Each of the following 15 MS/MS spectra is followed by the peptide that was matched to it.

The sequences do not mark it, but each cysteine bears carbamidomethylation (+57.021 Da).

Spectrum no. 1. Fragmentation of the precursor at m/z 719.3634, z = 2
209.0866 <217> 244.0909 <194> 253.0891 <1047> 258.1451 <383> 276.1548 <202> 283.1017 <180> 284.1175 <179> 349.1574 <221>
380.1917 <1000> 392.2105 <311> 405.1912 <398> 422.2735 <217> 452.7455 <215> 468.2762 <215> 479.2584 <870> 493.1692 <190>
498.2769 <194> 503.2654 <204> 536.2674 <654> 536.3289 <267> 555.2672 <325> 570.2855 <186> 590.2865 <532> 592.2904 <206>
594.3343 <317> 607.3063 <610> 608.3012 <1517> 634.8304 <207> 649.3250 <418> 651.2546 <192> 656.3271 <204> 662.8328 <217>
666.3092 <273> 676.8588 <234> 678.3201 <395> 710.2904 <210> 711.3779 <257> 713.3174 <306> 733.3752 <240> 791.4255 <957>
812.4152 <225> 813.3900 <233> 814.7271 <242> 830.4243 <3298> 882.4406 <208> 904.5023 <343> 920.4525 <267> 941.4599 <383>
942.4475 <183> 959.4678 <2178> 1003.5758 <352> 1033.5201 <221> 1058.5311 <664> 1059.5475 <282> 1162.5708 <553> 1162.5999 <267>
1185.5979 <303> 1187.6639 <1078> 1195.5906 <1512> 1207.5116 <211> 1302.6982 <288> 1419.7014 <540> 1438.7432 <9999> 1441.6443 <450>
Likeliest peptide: ELHVEPGSAIEEK
Certainty: 0.98
Ions assigned: y2+ (276.15), y3+ (405.19), y7+ (733.38), y8+ (830.42), y9+ (959.47), y10+ (1058.53), y11+ (1195.59), b3+ (380.19), b4+ (479.26), b5+ (608.30), b9+ (920.45), b10+ (1033.52), b11+ (1162.57), y2-H2O+ (258.15), y8-H2O+ (812.42), y8-NH3+ (813.39), y9-H2O+ (941.46), y9-NH3+ (942.45), b5-H2O+ (590.29)

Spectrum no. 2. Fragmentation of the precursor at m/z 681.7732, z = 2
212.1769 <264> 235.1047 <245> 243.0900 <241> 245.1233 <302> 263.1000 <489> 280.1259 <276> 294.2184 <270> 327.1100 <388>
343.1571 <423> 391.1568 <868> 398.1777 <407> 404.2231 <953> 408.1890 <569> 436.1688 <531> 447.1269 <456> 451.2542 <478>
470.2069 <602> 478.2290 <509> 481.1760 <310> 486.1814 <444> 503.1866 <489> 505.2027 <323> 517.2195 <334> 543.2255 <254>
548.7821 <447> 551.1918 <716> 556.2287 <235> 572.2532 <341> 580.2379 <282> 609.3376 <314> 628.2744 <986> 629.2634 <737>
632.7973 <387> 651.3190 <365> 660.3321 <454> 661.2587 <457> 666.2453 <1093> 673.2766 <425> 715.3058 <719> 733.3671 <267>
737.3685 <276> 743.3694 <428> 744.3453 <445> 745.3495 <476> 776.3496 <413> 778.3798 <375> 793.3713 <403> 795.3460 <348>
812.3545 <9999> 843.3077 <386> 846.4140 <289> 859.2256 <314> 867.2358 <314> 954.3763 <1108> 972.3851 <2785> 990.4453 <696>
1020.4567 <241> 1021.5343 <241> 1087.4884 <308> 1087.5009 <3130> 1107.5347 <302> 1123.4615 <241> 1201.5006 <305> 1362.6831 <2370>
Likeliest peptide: DFQCPSGTYCK
Certainty: 0.99
Ions assigned: y3+ (470.21), y5+ (628.27), y6+ (715.31), y7+ (812.35), y8+ (972.39), b2+ (263.10), b3+ (391.16), b4+ (551.19), y7-NH3+ (795.35), y7-NH3++ (398.18), y8-H2O+ (954.38), a2+ (235.10), internal-PSGT (343.16)

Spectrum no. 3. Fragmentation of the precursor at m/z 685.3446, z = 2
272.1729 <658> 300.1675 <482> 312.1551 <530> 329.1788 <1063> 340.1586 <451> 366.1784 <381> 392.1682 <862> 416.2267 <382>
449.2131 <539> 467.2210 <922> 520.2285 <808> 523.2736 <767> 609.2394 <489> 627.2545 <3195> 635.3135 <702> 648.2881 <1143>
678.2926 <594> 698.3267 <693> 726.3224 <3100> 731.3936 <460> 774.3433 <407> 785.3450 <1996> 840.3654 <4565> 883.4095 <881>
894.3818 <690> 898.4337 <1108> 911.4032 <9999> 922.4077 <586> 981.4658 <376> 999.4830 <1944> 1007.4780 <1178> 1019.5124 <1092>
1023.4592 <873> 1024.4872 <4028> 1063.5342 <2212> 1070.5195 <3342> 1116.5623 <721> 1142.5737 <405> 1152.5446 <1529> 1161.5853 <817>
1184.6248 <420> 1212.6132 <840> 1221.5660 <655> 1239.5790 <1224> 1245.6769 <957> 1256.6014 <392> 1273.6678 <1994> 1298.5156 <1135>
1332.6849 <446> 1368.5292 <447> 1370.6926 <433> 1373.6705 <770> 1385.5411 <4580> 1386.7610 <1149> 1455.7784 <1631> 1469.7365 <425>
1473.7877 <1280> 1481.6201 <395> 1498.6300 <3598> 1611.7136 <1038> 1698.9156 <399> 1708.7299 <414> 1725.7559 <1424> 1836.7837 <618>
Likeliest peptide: IWATYQTMLDK
Certainty: 0.90
Ions assigned: y7+ (898.43), y8+ (999.48), y9+ (1070.52), y10+ (1256.60), b2+ (300.17), b5+ (635.31), y8-H2O+ (981.47), y10-NH3+ (1239.58), a2+ (272.17)

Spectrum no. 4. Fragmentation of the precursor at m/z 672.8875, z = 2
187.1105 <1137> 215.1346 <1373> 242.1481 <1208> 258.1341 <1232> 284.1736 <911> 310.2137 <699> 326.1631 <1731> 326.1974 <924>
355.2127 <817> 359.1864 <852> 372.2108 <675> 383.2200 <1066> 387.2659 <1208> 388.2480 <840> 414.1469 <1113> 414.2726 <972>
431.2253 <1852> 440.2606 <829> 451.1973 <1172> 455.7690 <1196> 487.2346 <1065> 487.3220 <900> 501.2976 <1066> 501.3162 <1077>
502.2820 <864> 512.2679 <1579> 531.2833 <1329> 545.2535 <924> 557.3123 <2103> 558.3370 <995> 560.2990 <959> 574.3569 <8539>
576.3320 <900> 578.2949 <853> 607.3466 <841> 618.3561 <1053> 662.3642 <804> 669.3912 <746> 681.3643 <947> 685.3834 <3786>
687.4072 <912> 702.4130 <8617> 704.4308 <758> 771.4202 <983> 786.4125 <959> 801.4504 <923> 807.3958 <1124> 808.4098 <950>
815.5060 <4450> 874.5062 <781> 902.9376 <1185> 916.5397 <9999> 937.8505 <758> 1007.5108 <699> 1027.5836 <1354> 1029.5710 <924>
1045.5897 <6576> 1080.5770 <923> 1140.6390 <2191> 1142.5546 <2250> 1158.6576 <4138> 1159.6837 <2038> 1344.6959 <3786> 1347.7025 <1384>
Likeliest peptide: SVLETIQSVLQK
Certainty: 0.99
Ions assigned: y3+ (388.25), y4+ (487.32), y5+ (574.36), y6+ (702.41), y7+ (815.51), y8+ (916.54), y9+ (1045.59), y10+ (1158.66), b2+ (187.11), b7+ (771.42), y6-NH3+ (685.38), y9-H2O+ (1027.58), b5-H2O+ (512.27), internal-IQ (242.15)

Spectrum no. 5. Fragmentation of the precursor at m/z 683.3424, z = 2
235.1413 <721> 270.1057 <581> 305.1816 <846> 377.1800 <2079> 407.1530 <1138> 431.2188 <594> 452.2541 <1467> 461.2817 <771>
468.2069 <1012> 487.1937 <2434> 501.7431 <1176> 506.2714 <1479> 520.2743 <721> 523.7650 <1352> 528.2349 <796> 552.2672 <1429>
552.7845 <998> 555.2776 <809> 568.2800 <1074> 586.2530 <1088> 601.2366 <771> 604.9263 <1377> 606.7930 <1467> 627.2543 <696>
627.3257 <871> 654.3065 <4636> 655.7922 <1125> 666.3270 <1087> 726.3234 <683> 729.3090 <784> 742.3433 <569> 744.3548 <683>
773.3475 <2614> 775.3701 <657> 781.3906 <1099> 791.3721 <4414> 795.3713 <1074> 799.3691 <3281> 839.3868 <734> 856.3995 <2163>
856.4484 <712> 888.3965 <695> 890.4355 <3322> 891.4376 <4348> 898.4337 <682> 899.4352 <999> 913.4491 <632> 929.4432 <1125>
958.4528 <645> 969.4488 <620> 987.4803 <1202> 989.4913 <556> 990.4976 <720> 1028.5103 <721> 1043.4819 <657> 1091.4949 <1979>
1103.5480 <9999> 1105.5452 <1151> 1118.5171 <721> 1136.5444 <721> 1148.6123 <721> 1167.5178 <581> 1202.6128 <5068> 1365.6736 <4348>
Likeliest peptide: YVGGVVHSFDGTK
Certainty: 0.99
Ions assigned: y3+ (305.18), y6+ (654.31), y7+ (791.37), y8+ (890.44), y9+ (989.49), y10++ (523.77), y11+ (1103.55), y11++ (552.27), y12+ (1202.61), b4+ (377.18), b11+ (1118.52), y7-H2O+ (773.35), y10-H2O+ (1028.51), b8-H2O+ (781.39), b10-H2O+ (1043.48), a2+ (235.14), parent+ (1365.67), internal-SFDG (407.15), internal-HSFD (487.19)

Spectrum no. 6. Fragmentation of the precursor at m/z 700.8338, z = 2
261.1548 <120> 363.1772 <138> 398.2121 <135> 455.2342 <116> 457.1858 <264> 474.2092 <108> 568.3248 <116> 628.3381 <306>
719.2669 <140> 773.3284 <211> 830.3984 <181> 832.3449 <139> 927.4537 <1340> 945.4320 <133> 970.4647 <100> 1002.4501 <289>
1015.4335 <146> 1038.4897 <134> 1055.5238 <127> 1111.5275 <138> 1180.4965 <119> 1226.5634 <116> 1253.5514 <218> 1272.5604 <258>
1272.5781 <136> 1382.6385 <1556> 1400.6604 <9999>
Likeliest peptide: KGCQPSDIENPR
Certainty: 0.99
Ions assigned: y5+ (628.34), y7+ (830.40), y8+ (927.45), y9+ (1055.52), y11+ (1272.56), b4+ (474.21), b7+ (773.33), b9+ (1015.43), b11+ (1226.56), y6-H2O++ (363.18), y9-NH3+ (1038.49), b4-NH3+ (457.19), parent+ (1400.66)

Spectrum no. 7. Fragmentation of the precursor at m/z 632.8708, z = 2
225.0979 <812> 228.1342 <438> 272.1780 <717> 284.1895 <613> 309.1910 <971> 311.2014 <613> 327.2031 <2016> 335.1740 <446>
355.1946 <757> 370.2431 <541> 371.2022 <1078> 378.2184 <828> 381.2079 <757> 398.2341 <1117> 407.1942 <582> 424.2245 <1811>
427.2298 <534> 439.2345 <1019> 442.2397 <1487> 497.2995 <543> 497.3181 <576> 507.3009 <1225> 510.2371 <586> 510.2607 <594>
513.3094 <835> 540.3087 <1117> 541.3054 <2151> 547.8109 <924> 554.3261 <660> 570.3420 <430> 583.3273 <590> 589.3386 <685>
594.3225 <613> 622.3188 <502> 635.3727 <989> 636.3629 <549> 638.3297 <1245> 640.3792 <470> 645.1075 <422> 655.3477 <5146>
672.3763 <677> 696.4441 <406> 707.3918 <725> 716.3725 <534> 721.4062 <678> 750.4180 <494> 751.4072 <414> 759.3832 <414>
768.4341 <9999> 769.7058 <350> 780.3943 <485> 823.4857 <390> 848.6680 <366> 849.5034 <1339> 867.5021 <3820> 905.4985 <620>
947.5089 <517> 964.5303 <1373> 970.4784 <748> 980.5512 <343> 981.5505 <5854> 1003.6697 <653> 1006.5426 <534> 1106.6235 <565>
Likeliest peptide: AVINVLNVAHSK
Certainty: 0.99
Ions assigned: y3+ (371.20), y4+ (442.24), y5+ (541.31), y6+ (655.35), y7+ (768.43), y8+ (867.50), y9+ (981.55), y10++ (547.81), b4+ (398.23), b5+ (497.30), b8+ (823.49), y4-H2O+ (424.22), y6-NH3+ (638.33), y7-H2O+ (750.42), y7-NH3+ (751.41), y8-H2O+ (849.50), y9-NH3+ (964.53), b4-NH3+ (381.21), b10-H2O++ (507.30), a4+ (370.24), internal-HS (225.10), internal-IN (228.13), internal-VIN (327.20)

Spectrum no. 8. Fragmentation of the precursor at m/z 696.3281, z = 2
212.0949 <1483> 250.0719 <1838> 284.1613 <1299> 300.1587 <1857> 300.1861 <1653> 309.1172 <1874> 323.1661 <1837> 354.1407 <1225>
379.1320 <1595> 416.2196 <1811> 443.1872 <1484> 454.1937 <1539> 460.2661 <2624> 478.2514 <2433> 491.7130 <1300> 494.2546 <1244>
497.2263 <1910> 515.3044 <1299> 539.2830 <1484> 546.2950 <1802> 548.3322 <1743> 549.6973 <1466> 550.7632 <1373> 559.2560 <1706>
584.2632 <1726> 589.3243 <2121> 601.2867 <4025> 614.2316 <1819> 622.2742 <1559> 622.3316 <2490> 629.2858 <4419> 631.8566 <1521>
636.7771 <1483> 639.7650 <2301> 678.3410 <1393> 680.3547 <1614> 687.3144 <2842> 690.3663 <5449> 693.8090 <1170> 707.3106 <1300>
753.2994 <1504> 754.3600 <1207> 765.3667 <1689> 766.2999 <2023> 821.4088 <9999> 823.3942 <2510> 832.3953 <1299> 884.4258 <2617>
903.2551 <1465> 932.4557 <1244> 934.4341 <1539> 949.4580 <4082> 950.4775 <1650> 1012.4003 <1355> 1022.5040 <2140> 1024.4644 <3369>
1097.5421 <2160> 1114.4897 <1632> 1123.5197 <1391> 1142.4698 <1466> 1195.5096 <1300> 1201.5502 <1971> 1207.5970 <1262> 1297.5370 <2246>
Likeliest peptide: ADANAQMTEEALK
Certainty: 0.90
Ions assigned: y5+ (589.32), y6+ (690.37), y7+ (821.41), y8+ (949.46), b5+ (443.19), y10-NH3++ (559.26), b4-H2O+ (354.14), parent-H2O++ (687.31)

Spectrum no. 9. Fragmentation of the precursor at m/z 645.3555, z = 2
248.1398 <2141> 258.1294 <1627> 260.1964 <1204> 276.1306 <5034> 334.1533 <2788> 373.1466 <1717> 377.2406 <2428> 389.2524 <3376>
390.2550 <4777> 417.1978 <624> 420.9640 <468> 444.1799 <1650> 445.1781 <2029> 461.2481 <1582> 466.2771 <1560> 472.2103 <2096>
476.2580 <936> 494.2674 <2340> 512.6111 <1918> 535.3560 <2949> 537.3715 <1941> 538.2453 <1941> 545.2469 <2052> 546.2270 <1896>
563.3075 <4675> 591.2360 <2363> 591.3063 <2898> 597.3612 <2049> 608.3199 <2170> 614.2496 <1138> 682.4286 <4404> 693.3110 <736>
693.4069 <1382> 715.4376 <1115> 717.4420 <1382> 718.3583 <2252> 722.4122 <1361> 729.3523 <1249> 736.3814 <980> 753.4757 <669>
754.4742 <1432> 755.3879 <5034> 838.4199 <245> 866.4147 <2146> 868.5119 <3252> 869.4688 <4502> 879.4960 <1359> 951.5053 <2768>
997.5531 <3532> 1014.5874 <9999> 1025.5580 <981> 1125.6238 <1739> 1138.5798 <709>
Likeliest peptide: FQFNAFKFLK
Certainty: 0.99
Ions assigned: y2+ (260.20), y4+ (535.36), y5+ (682.43), y6+ (753.48), y6++ (377.24), y8+ (1014.59), b2+ (276.13), y3-H2O+ (389.25), y8-NH3+ (997.55), y9-NH3+ (1125.62), b7-NH3+ (866.41), b9-H2O++ (563.31), a2+ (248.14), internal-NAFK (461.25)

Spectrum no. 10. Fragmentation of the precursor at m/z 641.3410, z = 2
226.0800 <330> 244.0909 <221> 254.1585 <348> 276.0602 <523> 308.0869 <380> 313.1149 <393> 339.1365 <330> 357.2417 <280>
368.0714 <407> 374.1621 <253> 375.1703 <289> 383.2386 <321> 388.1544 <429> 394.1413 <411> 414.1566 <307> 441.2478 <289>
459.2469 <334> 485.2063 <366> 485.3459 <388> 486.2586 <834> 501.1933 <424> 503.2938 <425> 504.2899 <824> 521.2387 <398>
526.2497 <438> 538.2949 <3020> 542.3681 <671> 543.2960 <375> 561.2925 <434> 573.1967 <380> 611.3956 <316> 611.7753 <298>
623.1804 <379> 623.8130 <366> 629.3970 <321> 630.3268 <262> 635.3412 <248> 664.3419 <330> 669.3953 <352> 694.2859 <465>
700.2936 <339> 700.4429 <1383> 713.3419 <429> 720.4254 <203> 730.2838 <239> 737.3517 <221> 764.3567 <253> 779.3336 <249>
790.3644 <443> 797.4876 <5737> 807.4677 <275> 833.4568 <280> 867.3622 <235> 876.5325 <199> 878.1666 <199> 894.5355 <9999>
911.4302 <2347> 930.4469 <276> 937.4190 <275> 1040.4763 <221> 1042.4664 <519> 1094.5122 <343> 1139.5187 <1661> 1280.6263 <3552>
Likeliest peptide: GSDQPPASGKPLK
Certainty: 0.99
Ions assigned: y4+ (485.35), y5+ (542.37), y6+ (629.40), y7+ (700.44), y8+ (797.49), y9+ (894.54), b5+ (485.21), y6-H2O+ (611.40), y9-H2O+ (876.53), y10-NH3++ (503.29), b9-H2O+ (779.33), internal-PASGK (441.25)

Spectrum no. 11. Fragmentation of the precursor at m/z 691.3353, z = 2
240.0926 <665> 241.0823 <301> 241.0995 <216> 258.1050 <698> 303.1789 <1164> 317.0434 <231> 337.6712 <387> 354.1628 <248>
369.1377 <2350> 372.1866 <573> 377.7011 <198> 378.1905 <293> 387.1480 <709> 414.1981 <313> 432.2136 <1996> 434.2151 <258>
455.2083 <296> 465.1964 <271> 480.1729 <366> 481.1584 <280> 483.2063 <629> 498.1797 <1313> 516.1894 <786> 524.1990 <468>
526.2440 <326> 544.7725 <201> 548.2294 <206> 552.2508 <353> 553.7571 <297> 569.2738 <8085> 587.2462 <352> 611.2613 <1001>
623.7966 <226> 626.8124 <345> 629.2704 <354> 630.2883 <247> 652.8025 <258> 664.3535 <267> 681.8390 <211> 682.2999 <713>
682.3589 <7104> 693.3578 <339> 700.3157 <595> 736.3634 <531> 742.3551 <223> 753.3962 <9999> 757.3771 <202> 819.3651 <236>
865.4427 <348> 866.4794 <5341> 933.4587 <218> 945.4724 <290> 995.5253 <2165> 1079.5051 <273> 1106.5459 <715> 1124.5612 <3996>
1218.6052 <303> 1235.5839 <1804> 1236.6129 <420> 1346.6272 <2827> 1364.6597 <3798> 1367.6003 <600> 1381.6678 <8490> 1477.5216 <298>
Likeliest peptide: EQEELALHEQR
Certainty: 0.99
Ions assigned: y2+ (303.18), y3+ (432.21), y4+ (569.27), y5+ (682.36), y6+ (753.40), y7+ (866.48), y8+ (995.53), y9+ (1124.56), y10++ (626.81), b2+ (258.11), b3+ (387.15), b4+ (516.19), b5+ (629.27), b6+ (700.32), b9+ (1079.51), y4-NH3+ (552.25), y5-H2O+ (664.35), y6-NH3+ (736.36), y9-H2O+ (1106.55), y10-NH3+ (1235.58), b2-H2O+ (240.09), b2-NH3+ (241.08), b3-H2O+ (369.14), b4-H2O+ (498.18), b5-H2O+ (611.26), b6-H2O+ (682.30), parent+ (1381.67)

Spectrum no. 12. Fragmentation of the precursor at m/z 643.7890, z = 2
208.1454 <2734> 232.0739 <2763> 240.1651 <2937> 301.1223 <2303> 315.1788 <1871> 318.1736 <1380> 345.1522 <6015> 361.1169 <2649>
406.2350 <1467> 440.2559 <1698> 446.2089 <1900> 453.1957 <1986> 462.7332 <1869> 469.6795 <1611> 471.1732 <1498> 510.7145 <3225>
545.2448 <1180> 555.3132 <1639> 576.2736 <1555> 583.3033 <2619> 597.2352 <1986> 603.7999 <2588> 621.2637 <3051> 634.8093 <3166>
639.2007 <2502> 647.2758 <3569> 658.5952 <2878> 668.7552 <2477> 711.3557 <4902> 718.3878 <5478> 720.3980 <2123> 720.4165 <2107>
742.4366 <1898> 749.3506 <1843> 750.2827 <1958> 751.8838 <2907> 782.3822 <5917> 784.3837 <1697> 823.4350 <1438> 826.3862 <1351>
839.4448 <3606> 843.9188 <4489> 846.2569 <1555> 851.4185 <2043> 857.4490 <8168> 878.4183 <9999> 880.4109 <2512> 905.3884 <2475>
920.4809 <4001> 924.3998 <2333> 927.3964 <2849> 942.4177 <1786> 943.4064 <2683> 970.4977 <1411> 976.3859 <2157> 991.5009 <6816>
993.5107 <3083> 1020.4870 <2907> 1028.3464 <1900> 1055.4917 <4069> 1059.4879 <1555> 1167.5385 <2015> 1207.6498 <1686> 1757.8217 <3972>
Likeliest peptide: CALCAEIFM(ox)R
Certainty: 0.90
Ions assigned: y5+ (711.36), y6+ (782.38), y7+ (942.42), y8+ (1055.49), b2+ (232.07), b3+ (345.15), y6-CH4SO+ (718.39), y7-CH4SO+ (878.42), y7-H2O+ (924.40), y8-CH4SO+ (991.50)

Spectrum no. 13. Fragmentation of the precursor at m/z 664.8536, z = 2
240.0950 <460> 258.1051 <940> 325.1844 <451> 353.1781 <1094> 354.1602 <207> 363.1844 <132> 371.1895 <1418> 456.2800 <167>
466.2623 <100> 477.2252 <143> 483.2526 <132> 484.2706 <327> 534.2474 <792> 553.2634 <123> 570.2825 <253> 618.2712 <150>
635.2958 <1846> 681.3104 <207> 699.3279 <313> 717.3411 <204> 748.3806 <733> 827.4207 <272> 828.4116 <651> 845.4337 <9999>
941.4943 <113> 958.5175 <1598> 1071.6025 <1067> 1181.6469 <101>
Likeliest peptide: EQLLPITGNSEK
Certainty: 0.99
Ions assigned: y3+ (363.18), y4+ (477.23), y5+ (534.25), y6+ (635.30), y7+ (748.38), y8+ (845.43), y9+ (958.52), y10+ (1071.60), b2+ (258.11), b3+ (371.19), b4+ (484.27), y6-NH3+ (618.27), y8-H2O+ (827.42), y8-NH3+ (828.41), y9-NH3+ (941.49), y11-H2O+ (1181.65), b2-H2O+ (240.10), b3-H2O+ (353.18), b3-NH3+ (354.16), b4-H2O+ (466.26), a4+ (456.28), internal-PITGN (483.25), internal-PITGNS (570.28)

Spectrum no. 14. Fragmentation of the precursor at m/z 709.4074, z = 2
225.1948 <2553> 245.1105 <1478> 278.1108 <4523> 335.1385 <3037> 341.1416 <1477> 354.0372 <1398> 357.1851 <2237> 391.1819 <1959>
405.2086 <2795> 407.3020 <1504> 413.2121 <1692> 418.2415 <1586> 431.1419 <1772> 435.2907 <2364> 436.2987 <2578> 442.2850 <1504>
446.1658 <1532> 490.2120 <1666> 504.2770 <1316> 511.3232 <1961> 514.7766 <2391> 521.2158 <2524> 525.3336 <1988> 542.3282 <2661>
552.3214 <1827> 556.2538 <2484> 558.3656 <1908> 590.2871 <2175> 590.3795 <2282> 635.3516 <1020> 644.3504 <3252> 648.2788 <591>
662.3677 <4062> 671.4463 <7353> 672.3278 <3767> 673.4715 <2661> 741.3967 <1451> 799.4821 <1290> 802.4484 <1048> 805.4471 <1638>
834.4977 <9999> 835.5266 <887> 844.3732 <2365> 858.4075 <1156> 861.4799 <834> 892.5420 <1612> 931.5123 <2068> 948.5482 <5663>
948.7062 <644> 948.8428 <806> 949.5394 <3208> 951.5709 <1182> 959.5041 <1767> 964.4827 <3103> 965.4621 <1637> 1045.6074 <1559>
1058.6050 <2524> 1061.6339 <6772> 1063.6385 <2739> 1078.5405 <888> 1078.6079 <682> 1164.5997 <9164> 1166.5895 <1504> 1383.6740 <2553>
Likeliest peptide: GWLINYIQGILK
Certainty: 0.90
Ions assigned: y5+ (558.37), y6+ (671.45), y7+ (834.50), y8+ (948.55), y9+ (1061.63), b3+ (357.19), y8-NH3+ (931.51), internal-LINY (504.28)

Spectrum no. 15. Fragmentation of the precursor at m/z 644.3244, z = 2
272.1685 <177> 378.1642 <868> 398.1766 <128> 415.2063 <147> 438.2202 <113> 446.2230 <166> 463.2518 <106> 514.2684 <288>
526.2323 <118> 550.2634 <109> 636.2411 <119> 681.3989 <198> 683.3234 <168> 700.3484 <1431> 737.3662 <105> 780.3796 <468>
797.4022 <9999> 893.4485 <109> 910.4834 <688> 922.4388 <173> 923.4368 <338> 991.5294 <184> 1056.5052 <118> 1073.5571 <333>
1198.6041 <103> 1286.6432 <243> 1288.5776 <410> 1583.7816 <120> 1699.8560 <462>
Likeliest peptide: VDYLPWNQPR
Certainty: 0.99
Ions assigned: y2+ (272.17), y4+ (514.27), y5+ (700.35), y6+ (797.40), y7+ (910.48), y8+ (1073.56), b3+ (378.16), y5-NH3+ (683.32), y6-NH3+ (780.38), y7-NH3+ (893.45), internal-PWN (398.18)

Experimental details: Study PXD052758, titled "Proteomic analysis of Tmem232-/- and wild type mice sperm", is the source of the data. This sample is of Mus musculus origin. Proteins were digested with trypsin. Instrument of acquisition: timsTOF Pro. Processing: isotope clusters collapsed and converted to charge 1; other peaks left as measured.